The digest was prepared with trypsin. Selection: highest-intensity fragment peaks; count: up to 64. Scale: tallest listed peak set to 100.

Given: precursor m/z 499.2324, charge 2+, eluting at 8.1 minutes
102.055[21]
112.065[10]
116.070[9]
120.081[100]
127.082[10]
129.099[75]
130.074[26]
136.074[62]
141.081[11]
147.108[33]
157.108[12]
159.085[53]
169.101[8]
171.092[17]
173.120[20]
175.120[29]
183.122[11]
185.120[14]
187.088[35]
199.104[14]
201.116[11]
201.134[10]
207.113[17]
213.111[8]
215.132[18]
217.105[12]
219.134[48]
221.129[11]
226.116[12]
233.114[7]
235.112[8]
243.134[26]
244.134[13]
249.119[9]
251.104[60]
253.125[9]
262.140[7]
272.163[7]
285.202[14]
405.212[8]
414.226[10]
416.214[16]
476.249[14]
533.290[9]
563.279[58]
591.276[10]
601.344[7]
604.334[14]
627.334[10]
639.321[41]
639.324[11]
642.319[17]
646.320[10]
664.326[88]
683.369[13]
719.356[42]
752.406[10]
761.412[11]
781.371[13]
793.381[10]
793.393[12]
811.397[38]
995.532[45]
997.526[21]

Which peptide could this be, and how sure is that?
* DAFTSATER 99%

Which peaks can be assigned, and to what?
175.120 -> y1+ +R; 405.212 -> y3+ +TE; 476.249 -> y4+ +A; 563.279 -> y5+ +S; 664.326 -> y6+ +T; 811.397 -> y7+ +F; 157.108 -> y1-H2O+; 646.320 -> y6-H2O+; 793.381 -> y7-H2O+; 102.055 -> immonium E; 120.081 -> immonium F

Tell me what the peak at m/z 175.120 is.
mz=175.120; ion=y1+; description=the last residue (R), charge 1+